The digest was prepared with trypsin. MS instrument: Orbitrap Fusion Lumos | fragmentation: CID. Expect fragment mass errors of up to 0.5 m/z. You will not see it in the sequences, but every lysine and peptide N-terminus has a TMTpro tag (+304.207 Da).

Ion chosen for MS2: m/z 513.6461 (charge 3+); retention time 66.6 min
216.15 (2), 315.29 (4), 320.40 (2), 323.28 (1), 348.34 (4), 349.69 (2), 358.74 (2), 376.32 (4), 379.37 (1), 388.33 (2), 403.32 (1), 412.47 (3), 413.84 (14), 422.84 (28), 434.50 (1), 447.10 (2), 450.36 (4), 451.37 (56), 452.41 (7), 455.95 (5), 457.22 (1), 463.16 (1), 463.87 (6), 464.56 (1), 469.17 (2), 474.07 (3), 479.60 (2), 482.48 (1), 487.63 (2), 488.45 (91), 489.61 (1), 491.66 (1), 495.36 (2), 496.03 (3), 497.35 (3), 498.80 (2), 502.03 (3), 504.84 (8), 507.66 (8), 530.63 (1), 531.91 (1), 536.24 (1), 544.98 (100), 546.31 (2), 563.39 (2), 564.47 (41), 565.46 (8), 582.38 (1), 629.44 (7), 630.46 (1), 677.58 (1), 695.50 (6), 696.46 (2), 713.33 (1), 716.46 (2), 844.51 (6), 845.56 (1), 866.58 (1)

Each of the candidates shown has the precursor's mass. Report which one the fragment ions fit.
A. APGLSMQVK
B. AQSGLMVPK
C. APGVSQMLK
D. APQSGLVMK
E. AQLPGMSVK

The peptide is APGVSQMLK (C). Compare the matched b and y ions: 5 for A, 3 for B, 13 for C, 3 for D and 3 for E.

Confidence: 0.99
Fragment matches:
| m/z | ion |
|---|---|
| 315.29 | b4²⁺ |
| 358.74 | b5²⁺ |
| 376.32 | b1 |
| 412.47 | y4²⁺ |
| 413.84 | b6-H2O²⁺ |
| 422.84 | b6²⁺ |
| 451.37 | y1 |
| 452.41 | y1 13C |
| 455.95 | y5²⁺ |
| 488.45 | b7²⁺ |
| 544.98 | b8²⁺ |
| 564.47 | y2 |
| 565.46 | y2 13C |
| 629.44 | b4 |
| 630.46 | b4 13C |
| 695.50 | y3 |
| 696.46 | y3 13C |
| 716.46 | b5 |
| 844.51 | b6 |
| 845.56 | b6 13C |